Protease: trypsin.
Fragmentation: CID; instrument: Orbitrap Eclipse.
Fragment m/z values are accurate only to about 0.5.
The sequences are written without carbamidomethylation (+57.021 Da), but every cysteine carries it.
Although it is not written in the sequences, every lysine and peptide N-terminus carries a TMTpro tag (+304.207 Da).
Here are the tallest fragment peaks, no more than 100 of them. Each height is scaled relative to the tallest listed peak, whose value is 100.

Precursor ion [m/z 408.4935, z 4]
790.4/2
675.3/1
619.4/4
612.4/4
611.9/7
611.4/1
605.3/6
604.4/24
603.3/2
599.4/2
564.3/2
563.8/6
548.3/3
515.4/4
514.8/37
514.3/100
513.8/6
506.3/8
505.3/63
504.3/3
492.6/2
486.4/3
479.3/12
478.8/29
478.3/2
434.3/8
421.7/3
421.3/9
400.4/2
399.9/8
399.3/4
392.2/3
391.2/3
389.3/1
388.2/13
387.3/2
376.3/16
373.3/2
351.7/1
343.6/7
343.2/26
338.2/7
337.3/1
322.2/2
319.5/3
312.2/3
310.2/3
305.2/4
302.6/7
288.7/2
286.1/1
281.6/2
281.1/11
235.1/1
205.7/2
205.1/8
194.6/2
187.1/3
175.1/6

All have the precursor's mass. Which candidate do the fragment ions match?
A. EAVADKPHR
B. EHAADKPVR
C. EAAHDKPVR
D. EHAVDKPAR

A; EAVADKPHR.

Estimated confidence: high, 99%
Peak identities: 175.1 [y1], 312.2 [y2], 343.2 [y6+++], 376.3 [y7+++], 421.3 [y4++], 434.3 [b1], 478.8 [y5++], 505.3 [b2], 506.3 [b2 isotope], 514.3 [y6++], 563.8 [y7++], 604.4 [b3], 605.3 [b3 isotope], 611.9 [b6++], 790.4 [b5]